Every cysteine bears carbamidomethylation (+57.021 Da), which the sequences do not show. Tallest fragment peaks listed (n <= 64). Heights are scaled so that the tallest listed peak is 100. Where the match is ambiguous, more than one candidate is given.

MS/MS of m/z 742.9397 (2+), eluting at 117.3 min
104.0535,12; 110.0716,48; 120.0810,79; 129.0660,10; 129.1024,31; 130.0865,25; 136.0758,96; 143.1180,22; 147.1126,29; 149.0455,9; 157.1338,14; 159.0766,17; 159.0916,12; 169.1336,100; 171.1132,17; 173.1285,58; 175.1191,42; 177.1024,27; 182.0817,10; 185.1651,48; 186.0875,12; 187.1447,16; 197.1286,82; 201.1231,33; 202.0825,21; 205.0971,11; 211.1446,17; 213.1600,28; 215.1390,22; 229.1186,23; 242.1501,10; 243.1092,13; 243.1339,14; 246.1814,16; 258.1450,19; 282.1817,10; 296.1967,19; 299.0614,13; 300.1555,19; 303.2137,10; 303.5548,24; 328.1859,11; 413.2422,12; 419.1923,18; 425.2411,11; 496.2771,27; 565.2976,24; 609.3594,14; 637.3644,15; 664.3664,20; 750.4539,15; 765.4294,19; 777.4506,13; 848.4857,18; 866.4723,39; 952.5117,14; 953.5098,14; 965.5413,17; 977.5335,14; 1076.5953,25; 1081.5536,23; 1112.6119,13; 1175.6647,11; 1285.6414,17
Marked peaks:
120.0810,immonium F
129.1024,y1-H2O
130.0865,y1-NH3
147.1126,y1
185.1651,a2
213.1600,b2
246.1814,y2
296.1967,int(PVV)
300.1555,int(VEA)
328.1859,int(VVE)
413.2422,int(VEAI)
419.1923,int(VGFD)
425.2411,int(PVVE)
496.2771,int(PVVEA)
565.2976,y5
609.3594,int(PVVEAI)
664.3664,y6
777.4506,y7
848.4857,y8
977.5335,y9
1076.5953,y10
1175.6647,y11
Sequences that fit:
#1 VLPVVEAIVGFDVK - secure, 99%
Modifications: none
Theoretical neutral mass: 1483.8650 Da
Precursor error: -0.1 ppm
Explained intensity: 33%
Bond coverage: 10 of 13
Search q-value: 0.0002
Precursor neutral mass: 1483.865 Da

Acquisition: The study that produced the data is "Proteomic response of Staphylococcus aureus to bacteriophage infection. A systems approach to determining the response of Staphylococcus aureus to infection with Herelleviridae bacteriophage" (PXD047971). Organism: Staphylococcus aureus. The sample: strain: SA191REV (sequence type 239); material: cells; medium: LB. Digestion enzyme: trypsin. Source instrument: Q Exactive HF.